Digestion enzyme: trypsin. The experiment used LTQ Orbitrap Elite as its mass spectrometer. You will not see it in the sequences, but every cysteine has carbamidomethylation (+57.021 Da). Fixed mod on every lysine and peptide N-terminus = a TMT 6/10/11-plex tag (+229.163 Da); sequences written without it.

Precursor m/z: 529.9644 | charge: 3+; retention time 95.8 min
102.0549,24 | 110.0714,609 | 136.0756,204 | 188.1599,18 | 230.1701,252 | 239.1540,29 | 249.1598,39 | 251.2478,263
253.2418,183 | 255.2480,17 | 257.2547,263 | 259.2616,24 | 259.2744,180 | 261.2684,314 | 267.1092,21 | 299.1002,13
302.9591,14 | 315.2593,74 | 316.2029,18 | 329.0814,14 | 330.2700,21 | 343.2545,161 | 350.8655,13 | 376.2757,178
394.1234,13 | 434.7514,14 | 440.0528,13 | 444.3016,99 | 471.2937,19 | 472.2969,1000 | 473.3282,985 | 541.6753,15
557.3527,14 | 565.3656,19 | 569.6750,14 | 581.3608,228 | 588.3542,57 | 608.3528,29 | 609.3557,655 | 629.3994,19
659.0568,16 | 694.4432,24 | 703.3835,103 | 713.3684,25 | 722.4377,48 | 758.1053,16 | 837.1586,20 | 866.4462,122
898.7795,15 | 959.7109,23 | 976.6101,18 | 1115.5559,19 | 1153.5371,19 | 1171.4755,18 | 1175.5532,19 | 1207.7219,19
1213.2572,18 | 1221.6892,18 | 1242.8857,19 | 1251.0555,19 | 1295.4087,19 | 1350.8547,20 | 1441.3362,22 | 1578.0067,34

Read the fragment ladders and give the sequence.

Neutral precursor mass: 1586.871 Da, from m/z 529.9644 at charge 3+.

From a start of water plus a proton (19.018), the y ions read from the C-terminal end:
y1 376.2757: +357.2579 = K(+229.16)
y2 473.3282: +97.0525 = P
y3 588.3542: +115.0260 = D
y4 703.3835: +115.0293 = D
y5 866.4462: +163.0627 = Y
Gap between the last y ion and the whole peptide (MH+): 721.43 = a gap (residues unknown)

Reading from the N-terminal end, the b series starts at a proton (1.007):
b1 343.2545: +342.2472 = L/I with the terminal +229.16
b2 472.2969: +129.0424 = E
b3 609.3557: +137.0588 = H
b4 722.4377: +113.0820 = L/I
b? 1115.5559: +393.1182 = a gap (residues unknown)
The last b ion falls 454.31 short of MH+ minus water, which corresponds to maybe K(+229.16) + P; order not shown

IEHLYDDPK matches; calculated mass 1586.871 Da. The steps do not tell L from I, so the letters chosen there are not shown by the ladders.

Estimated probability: 0.99
Peak assignments:
* 376.28 = y1+
* 473.33 = y2+
* 588.35 = y3+
* 703.38 = y4+
* 866.45 = y5+
* 343.25 = b1+
* 472.30 = b2+
* 609.36 = b3+
* 722.44 = b4+
* 1115.56 = b7+
* 315.26 = a1+
* 444.30 = a2+
* 581.36 = a3+
* 694.44 = a4+
* 267.11 = int(EH)
* 394.12 = int(YDD)
* 102.05 = immonium E
* 110.07 = immonium H
* 136.08 = immonium Y
* 230.17 = whole tag